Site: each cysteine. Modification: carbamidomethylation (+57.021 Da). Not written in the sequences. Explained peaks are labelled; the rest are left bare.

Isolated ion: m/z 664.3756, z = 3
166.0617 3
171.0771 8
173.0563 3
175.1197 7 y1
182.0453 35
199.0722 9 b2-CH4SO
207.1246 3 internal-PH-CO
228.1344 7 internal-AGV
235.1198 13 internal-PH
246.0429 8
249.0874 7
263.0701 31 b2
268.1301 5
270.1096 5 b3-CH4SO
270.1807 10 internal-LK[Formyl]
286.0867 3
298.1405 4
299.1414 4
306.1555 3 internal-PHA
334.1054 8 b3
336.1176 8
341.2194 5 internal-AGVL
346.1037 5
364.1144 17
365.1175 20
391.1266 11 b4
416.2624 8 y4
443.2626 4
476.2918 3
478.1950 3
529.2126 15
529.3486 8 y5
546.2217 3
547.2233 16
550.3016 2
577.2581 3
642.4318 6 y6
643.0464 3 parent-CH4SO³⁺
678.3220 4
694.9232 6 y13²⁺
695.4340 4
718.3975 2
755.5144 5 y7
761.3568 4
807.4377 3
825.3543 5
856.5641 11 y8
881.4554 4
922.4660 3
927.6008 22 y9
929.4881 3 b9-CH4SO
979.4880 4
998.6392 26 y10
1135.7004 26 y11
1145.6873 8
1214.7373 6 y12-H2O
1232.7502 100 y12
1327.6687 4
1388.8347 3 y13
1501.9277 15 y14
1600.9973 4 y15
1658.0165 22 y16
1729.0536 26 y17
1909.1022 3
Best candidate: DM[Oxidation]AGVLK[Formyl]PHAATLLIGAIR - good, 90%
Modified residues: oxidation on M2 and formylation on K7
Monoisotopic mass: 1990.1034 Da
Precursor mass error: +0.8 ppm
Intensity explained: 65%
Protein match: Pyruvate carboxylase (SMACR_05967, A0A8S8ZUM7)
Protein's organism: Sordaria macrospora
Residues whose order the peaks leave open: D1-M2, G16-I18

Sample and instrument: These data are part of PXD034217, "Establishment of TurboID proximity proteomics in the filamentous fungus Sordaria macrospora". Origin (species): Sordaria macrospora. The sample: material: mycelium; medium: Sordaria Westergaard's medium with 50 nM biotin and 40 mg/L arginine; time: 4 days growth; treatment: biotin boost 10 µM, 30 min; extract: biotin affinity purification (Strep-Tactin). Peptides were generated by digestion with trypsin. Mass spectrometer: Q Exactive HF. Processing: isotope clusters collapsed and converted to charge 1; other peaks left as measured.